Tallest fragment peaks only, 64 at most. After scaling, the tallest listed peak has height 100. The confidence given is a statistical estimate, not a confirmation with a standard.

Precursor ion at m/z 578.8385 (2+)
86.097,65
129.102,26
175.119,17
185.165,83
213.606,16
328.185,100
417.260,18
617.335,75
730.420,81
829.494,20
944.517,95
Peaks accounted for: y1+ +R (175.119), y3+ +KN (417.260), y5+ +AE (617.335), y6+ +L (730.420), y7+ +V (829.494), y8+ +D (944.517), b3+ +VLD (328.185), a2+ (185.165), L/I immonium (86.097)
Best match: VLDVLAEKNR (near certain, 99%)
Calculated monoisotopic mass: 1155.6612 Da | Cleavages seen: 6 of 9 | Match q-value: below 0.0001 | Measured neutral mass: 1155.662 Da

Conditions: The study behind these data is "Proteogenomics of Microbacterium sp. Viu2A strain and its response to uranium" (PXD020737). The biological source of the sample is Microbacterium sp. Sample details: strain: Viu2A. The proteins had been digested by trypsin. Source instrument: Q Exactive HF.